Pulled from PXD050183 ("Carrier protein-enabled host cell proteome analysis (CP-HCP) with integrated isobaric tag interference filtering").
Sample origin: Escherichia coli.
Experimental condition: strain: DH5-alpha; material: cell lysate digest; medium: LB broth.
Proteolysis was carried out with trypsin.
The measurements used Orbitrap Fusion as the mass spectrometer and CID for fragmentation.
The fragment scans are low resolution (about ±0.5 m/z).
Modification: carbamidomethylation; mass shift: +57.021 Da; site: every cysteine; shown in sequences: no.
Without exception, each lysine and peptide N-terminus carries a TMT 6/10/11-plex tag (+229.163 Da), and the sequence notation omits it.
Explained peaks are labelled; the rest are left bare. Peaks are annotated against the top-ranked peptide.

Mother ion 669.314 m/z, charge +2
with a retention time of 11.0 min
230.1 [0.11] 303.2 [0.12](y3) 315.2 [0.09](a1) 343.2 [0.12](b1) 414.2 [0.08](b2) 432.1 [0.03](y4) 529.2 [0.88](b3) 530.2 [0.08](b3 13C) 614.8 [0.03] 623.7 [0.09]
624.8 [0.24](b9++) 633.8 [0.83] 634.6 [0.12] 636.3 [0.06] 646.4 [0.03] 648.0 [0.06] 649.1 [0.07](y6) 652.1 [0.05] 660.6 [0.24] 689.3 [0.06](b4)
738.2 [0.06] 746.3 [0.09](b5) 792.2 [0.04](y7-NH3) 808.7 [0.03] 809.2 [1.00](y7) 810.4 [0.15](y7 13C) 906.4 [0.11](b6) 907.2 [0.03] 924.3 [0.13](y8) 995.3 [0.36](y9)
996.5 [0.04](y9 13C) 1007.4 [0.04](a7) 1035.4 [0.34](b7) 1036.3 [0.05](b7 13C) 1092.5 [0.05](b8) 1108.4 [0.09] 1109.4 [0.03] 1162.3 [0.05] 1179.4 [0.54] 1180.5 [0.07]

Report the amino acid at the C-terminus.
The residue is alanine (A).

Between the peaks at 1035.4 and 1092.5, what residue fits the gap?
Taking the difference yields 57.1, in agreement with glycine (G), residue mass 57.0.

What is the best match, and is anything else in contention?
IADCGCEGRA, very strong, 99%

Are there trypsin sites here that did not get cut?
1, namely after R9.

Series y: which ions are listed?
y3, y4, y6, y7, y8 and y9.